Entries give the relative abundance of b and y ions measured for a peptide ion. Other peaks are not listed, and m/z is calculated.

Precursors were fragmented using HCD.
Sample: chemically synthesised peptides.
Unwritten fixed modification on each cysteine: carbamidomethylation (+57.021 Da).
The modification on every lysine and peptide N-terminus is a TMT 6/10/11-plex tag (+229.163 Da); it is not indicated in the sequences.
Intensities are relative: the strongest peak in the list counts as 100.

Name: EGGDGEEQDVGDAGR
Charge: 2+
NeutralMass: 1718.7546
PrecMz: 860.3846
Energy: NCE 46
msms:
  303.178: 100  # y_3
  175.119: 41  # y_1
  574.294: 39  # y_6
  588.283: 37  # b_4
  774.347: 23  # b_6
  359.213: 21  # b_1
  645.304: 15  # b_5
  903.389: 10  # b_7
  232.140: 8  # y_2
  473.256: 8  # b_3
  1132.487: 8  # y_11
  1146.475: 8  # b_9
  416.234: 7  # b_2
  475.226: 7  # y_5
  418.204: 4  # y_4
  689.321: 3  # y_7
  817.380: 3  # y_8
  946.422: 3  # y_9
  1031.448: 2  # b_8
  1361.556: 1  # y_14

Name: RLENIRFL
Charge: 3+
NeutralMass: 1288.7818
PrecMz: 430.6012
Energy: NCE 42
msms:
  371.724: 100  # b_4^2
  435.271: 36  # y_3
  314.703: 34  # b_3^2
  193.639: 24  # b_1^2
  662.398: 20  # y_5
  428.266: 18  # b_5^2
  791.441: 17  # y_6
  548.355: 16  # y_4
  742.441: 16  # b_4
  132.102: 12  # y_1
  279.170: 11  # y_2
  904.525: 9  # y_7
  628.398: 8  # b_3
  386.271: 6  # b_1
  855.525: 5  # b_5
  499.355: 2  # b_2

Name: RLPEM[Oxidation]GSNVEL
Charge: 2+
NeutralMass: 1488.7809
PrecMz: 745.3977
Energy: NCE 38
msms:
  565.795: 100  # b_8^2
  386.271: 33  # b_1
  615.329: 22  # b_9^2
  679.850: 22  # b_10^2
  132.102: 15  # y_1
  499.355: 13  # b_2
  508.773: 13  # b_7^2
  725.451: 13  # b_4
  1130.583: 11  # b_8
  261.145: 7  # y_2
  436.747: 4  # b_5^2
  360.213: 2  # y_3
  465.257: 2  # b_6^2
  1016.540: 2  # b_7

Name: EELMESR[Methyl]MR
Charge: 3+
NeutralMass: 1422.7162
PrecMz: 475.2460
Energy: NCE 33
msms:
  282.158: 100  # y_4^2
  488.255: 36  # b_2
  601.339: 34  # b_3
  175.119: 22  # y_1
  468.741: 21  # y_7^2
  861.423: 17  # b_5
  732.380: 14  # b_4
  559.789: 13  # b_7^2
  533.263: 10  # y_8^2
  306.159: 7  # y_2
  359.213: 7  # b_1
  625.310: 4  # b_8^2
  563.308: 3  # y_4
  346.679: 2  # y_5^2
  692.351: 2  # y_5
  238.642: 1  # y_3^2
  412.199: 1  # y_6^2

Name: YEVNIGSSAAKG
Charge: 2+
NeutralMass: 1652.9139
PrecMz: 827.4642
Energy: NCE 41
msms:
  522.276: 100  # b_2
  735.387: 73  # b_4
  393.234: 49  # b_1
  806.457: 40  # y_7
  621.345: 33  # b_3
  433.297: 30  # y_2
  504.334: 23  # y_3
  575.371: 21  # y_4
  848.472: 18  # b_5
  919.541: 15  # y_8
  905.493: 14  # b_6
  1033.584: 14  # y_9
  662.403: 13  # y_5
  1079.557: 11  # b_8
  749.435: 10  # y_6
  1261.695: 7  # y_11

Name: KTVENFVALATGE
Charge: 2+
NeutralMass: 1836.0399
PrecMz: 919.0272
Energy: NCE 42
msms:
  589.353: 100  # b_6^2
  638.887: 40  # b_7^2
  674.405: 20  # b_8^2
  205.082: 11  # y_2
  1030.630: 11  # b_5
  587.428: 8  # b_1
  148.060: 7  # y_1
  1177.698: 6  # b_6
  306.130: 5  # y_3
  688.476: 4  # b_2
  916.587: 4  # b_4
  787.544: 2  # b_3
  1276.767: 2  # b_7
  1347.804: 1  # b_8

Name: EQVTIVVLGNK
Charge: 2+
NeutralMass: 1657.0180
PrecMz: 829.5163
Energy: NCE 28
msms:
  547.340: 100  # y_3
  858.561: 76  # y_6
  660.424: 71  # y_4
  759.493: 70  # y_5
  800.472: 69  # b_5
  899.540: 67  # b_6
  586.340: 64  # b_3
  487.271: 60  # b_2
  687.387: 55  # b_4
  359.213: 52  # b_1
  998.608: 50  # b_7
  1072.693: 44  # y_8
  376.276: 39  # y_1
  1111.692: 31  # b_8
  971.645: 27  # y_7
  490.319: 22  # y_2
  1171.761: 15  # y_9
  1299.820: 11  # y_10
  1168.714: 8  # b_9